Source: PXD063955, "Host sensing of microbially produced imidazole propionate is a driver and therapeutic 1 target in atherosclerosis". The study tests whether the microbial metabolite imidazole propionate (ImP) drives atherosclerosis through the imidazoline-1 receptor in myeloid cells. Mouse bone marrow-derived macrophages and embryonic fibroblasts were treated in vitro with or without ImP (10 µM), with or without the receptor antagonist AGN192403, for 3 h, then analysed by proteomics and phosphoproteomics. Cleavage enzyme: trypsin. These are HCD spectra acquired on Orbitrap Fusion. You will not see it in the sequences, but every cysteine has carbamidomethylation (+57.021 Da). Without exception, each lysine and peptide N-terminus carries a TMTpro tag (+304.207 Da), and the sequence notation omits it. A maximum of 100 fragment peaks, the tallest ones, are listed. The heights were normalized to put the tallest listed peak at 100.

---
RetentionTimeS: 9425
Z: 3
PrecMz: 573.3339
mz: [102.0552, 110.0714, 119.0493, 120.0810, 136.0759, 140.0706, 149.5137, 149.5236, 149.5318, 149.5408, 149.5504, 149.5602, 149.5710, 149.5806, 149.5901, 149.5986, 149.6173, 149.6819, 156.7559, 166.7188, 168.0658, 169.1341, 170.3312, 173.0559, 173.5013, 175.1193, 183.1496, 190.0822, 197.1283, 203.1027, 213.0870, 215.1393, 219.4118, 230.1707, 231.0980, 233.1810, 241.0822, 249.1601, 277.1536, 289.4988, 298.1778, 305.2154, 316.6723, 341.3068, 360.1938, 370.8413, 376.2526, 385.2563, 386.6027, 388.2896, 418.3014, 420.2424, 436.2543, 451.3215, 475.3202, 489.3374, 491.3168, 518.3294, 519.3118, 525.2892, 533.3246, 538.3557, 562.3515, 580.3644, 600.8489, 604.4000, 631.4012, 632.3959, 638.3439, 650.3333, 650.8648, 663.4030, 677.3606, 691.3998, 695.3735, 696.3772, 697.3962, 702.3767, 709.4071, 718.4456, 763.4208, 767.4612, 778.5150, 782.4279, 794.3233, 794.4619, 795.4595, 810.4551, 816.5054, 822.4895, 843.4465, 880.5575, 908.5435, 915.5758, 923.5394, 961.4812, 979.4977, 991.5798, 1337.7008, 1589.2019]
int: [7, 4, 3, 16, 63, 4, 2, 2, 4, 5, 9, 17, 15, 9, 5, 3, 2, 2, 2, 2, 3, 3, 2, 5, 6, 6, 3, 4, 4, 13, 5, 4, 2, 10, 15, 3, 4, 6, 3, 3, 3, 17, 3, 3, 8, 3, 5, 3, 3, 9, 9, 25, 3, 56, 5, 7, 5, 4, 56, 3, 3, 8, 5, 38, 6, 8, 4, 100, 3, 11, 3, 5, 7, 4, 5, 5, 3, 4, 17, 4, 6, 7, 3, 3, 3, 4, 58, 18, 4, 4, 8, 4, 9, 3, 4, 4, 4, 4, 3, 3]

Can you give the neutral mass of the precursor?
By the relation M = (m/z − 1.00728) × 3, M is 1716.980 Da.

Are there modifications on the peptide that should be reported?
No.

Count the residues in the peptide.
It contains 9 residues.

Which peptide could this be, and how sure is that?
DVIYLTEEK [99%]

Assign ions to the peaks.
Imm-E: 102.0552
Imm-Y: 136.0759
LT-H2O internal: 197.1283
TE-CO internal: 203.1027
TE-H2O internal: 213.0870
LT internal: 215.1393
TE internal: 231.0980
IY-CO internal: 249.1601
IY internal: 277.1536
cleaved tag: 305.2154
b1: 420.2424
y1: 451.3215
a2: 491.3168
b2: 519.3118
y2-H2O: 562.3515
y2: 580.3644
a3: 604.4000
b3: 632.3959
y3-H2O: 691.3998
y3: 709.4071
a4: 767.4612
b4: 795.4595
y4: 810.4551
b5: 908.5435
y5: 923.5394
b6-H2O: 991.5798

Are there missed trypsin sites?
Zero missed sites.